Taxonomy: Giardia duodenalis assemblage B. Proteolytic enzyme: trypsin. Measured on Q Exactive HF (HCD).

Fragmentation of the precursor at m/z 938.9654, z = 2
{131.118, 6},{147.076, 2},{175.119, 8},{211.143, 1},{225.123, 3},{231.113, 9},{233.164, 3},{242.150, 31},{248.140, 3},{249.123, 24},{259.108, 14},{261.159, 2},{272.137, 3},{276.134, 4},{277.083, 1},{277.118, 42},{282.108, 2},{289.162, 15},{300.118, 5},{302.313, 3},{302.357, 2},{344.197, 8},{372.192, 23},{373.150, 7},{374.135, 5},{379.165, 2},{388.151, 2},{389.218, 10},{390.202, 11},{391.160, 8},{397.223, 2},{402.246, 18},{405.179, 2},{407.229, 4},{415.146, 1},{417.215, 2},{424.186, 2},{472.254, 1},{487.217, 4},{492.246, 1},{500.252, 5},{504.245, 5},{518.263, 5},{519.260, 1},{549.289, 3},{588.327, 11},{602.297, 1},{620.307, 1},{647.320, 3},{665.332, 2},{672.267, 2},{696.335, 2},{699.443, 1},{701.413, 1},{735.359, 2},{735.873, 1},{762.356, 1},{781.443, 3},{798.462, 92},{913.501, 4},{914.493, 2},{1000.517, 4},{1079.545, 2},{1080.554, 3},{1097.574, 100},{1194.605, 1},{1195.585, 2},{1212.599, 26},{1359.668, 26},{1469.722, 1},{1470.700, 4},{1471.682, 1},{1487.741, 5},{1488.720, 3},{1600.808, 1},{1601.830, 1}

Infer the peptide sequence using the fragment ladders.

The precursor at m/z 938.9654, charge 2+, has a neutral mass of 1875.916 Da.

Here is the y series, read from the C-terminus and starting from water plus a proton (19.018):
y1 175.119: +156.101 = R
y2 289.162: +114.043 = N
y3 402.246: +113.084 = L/I
y4 588.327: +186.081 = W
y5 701.413: +113.086 = L/I
y6 798.462: +97.049 = P
y8 1000.517: +202.055 = maybe D + S; order not shown
y9 1097.574: +97.057 = P
y10 1212.599: +115.025 = D
y11 1359.668: +147.069 = F
y12 1487.741: +128.073 = Q
y13 1600.808: +113.067 = L/I
Step from the last y ion to MH+: 276.12 = maybe E + F; order not shown

Reading from the N-terminal end, the b series starts at a proton (1.007):
b2 277.118: +276.111 = maybe E + F; order not shown
b3 390.202: +113.084 = L/I
b4 518.263: +128.061 = Q
b5 665.332: +147.069 = F

These singly charged ions give only part of the sequence: [gap 276.111]LQFDP[gap 202.055]PLWLNR. Read L as L or I.

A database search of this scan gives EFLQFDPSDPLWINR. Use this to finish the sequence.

EF accounts for the 276.111 gap (calc. 276.111).
SD accounts for the 202.055 gap (calc. 202.059).
Peptide mass: 1875.916 Da (calculated).

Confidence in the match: 99%
Labelled peaks: y9 = 1097.574, y6 = 798.462, b2 = 277.118, int(LQ) = 242.150, y10 = 1212.599, y11 = 1359.668, a2 = 249.123, b3-H2O = 372.192, y3 = 402.246, y2 = 289.162, b2-H2O = 259.108, y4 = 588.327, b3 = 390.202, int(FLQ) = 389.218, int(QFD) = 391.160, y1 = 175.119, y12 = 1487.741, int(LQFD) = 504.245, b4-H2O = 500.252, b4 = 518.263, int(DPS) = 300.118, y12-NH3 = 1470.700, int(QF) = 276.134, y8 = 1000.517, y9-NH3 = 1080.554, y6-NH3 = 781.443, int(QF-CO) = 248.140, y9^2 = 549.289, b5-H2O = 647.320, y2-NH3 = 272.137, int(FL-CO) = 233.164, b5 = 665.332, int(FL) = 261.159, int(PLW) = 397.223, y12-H2O^2 = 735.359, int(DPS-H2O) = 282.108, y10-NH3 = 1195.585, int(PSDPLW) = 696.335, y8-NH3^2 = 492.246, y5 = 701.413, y13 = 1600.808, int(PL) = 211.143, y12-H2O = 1469.722, int(DPSD) = 415.146, y10-H2O = 1194.605